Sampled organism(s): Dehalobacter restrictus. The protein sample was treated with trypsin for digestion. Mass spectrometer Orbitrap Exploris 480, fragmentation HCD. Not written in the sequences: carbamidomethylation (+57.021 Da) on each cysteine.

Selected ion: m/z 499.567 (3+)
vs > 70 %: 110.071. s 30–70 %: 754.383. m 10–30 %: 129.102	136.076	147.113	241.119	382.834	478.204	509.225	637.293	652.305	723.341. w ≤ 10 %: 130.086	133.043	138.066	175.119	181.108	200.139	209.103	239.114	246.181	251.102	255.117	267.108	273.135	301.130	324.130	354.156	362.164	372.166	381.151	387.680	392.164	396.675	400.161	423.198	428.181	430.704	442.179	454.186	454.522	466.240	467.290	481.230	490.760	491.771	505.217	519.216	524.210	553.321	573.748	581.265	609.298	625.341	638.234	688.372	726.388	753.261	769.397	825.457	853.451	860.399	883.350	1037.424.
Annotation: [(175.119, "y1 +R"), (466.240, "y4 +GYA"), (581.265, "y5 +D"), (652.305, "y6 +A"), (723.341, "y7 +A"), (860.399, "y8 +H"), (430.704, "y8(2+)"), (267.108, "b2 +HE"), (524.210, "b5 +Q(deam)GA"), (637.293, "b6 +I"), (387.680, "b7(2+) +H"), (423.198, "b8(2+) +A"), (239.114, "a2"), (609.298, "a6"), (181.108, "int(HA-CO)"), (209.103, "int(HA)"), (110.071, "immonium H"), (136.076, "immonium Y")]
Proposed sequence: HEQ(deam)GAIHAADGYAR - 95%
Molecular formula: C63H93N21O22
Theoretical neutral mass: 1495.6804 Da
Matched intensity: 44%
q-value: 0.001
From protein: Acetolactate synthase (ilvB, A0A857DJ58)
Position in protein: 48-61
Observed mass: 1495.679 Da
Order taken from the database: H1-E2, Q3-A5, G11-A13